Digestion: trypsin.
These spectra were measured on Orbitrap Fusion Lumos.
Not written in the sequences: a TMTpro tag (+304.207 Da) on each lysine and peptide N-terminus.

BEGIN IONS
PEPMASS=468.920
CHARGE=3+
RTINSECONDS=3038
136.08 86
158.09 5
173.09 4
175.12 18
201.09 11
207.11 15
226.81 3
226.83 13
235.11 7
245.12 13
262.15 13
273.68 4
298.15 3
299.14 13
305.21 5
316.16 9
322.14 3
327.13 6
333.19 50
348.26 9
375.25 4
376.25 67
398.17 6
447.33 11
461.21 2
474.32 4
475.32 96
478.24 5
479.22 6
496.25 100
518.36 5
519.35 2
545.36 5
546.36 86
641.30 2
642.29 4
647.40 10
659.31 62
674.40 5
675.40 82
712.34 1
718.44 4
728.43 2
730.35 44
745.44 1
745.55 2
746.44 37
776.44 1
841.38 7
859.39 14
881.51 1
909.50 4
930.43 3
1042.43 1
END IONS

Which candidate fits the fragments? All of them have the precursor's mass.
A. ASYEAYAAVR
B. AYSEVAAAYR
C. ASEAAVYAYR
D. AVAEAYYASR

Answer: D
In terms of matched b and y ions, the counts are 2 for A, 2 for B, 2 for C and 14 for D.

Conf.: almost certain
Fragment assignments: 136.08: imm(Y) | 158.09: y1-17 | 173.09: int. AE-28 | 175.12: y1 | 201.09: int. AE | 207.11: int. AY-28 | 235.11: int. AY | 245.12: y2-17 | 262.15: y2 | 299.14: int. YY-28 | 305.21: whole tag | 316.16: y3-17 | 322.14: int. YAS | 327.13: int. YY | 333.19: y3 | 348.26: a1 | 376.25: b1 | 398.17: int. AYY | 447.33: a2 | 475.32: b2 | 478.24: y4-18 | 479.22: y4-17 | 496.25: y4 | 518.36: a3 | 546.36: b3 | 641.30: y5-18 | 642.29: y5-17 | 647.40: a4 | 659.31: y5 | 675.40: b4 | 712.34: y6-18 | 718.44: a5 | 728.43: b5-18 | 730.35: y6 | 746.44: b5 | 841.38: y7-18 | 859.39: y7 | 909.50: b6 | 930.43: y8